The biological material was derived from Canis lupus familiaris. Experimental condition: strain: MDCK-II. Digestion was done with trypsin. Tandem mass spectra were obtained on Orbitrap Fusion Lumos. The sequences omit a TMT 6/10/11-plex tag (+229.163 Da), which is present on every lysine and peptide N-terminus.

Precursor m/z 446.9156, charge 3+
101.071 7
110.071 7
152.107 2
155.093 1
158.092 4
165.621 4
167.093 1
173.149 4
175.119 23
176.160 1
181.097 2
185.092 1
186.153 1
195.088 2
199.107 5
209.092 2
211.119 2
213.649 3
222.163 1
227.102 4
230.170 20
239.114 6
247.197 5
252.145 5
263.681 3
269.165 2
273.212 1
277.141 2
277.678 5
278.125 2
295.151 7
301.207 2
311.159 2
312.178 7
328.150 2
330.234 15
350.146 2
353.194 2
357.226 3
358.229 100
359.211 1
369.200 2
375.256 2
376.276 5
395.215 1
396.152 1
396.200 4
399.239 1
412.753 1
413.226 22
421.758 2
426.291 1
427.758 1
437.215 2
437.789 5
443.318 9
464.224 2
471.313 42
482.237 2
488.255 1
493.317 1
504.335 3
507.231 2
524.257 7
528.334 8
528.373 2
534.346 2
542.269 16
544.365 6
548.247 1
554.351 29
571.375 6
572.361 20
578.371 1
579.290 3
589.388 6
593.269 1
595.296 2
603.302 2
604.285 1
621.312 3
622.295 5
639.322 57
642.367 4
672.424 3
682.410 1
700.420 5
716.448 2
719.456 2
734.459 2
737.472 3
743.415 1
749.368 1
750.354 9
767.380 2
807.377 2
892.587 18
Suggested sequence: QLTQPETHR, probability 0.99
Modified residues: only the fixed ones | Theoretical neutral mass: 1337.7255 Da | Precursor error: -0.4 ppm | Intensity explained: 74%
Matched peaks:
ion	m/z
b1	358.23
y5	639.32
b2	471.31
b3-H2O	554.35
y1	175.12
y3	413.23
whole tag	230.17
b3	572.36
y4	542.27
a1	330.23
a2	443.32
y6-NH3	750.35
imm. Q	101.07
imm. H	110.07
y4-H2O	524.26
y2	312.18
y2-NH3	295.15
TH internal	239.11
a3	544.37
b4	700.42
y5-NH3	622.30
PE-CO internal	199.11
y3-NH3	396.20
PE internal	227.10
y1-NH3	158.09
a4	672.42
y5-H2O	621.31
TH-CO internal	211.12
PE-H2O internal	209.09
y6	767.38
PET internal	328.15
y5-H2O++	311.16
b4-H2O	682.41
y6-H2O	749.37
y3-H2O	395.22